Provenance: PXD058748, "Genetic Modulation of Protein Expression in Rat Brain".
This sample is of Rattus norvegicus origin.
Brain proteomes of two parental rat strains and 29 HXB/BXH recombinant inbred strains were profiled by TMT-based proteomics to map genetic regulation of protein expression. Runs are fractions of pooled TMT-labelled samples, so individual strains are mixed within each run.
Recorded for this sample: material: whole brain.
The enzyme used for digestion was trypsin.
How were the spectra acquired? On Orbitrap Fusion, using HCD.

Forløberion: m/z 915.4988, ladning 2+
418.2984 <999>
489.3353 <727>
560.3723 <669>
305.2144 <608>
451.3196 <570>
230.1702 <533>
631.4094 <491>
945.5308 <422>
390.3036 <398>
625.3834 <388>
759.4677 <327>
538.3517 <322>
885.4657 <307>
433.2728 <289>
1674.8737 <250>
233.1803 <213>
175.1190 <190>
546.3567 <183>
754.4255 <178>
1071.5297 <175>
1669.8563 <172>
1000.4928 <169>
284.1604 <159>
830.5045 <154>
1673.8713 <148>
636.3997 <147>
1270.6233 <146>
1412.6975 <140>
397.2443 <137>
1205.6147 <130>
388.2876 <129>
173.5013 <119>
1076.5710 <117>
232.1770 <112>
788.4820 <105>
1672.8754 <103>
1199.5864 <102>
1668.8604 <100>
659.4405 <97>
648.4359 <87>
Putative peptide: [TMTpro]-LAAAQADMESSK[TMTpro]
P(correct): 99%
Modified residues: a TMTpro tag on the N-terminus and a TMTpro tag on K12
Calculated monoisotopic mass: 1828.9850 Da
Cleavages seen: 11 of 11
Protein: Guanylate kinase (Guk1, A6HEY0)
Residues: 170-181
Species: Rattus norvegicus
Precursor neutral mass: 1828.983 Da
Marked peaks: 451.3196 y1+; 538.3517 y2+; 625.3834 y3+; 754.4255 y4+; 885.4657 y5+; 1000.4928 y6+; 1071.5297 y7+; 1199.5864 y8+; 1270.6233 y9+; 1412.6975 y11+; 418.2984 b1+; 489.3353 b2+; 560.3723 b3+; 631.4094 b4+; 759.4677 b5+; 830.5045 b6+; 945.5308 b7+; 1076.5710 b8+; 1205.6147 b9+; 390.3036 a1+; 305.2144 whole tag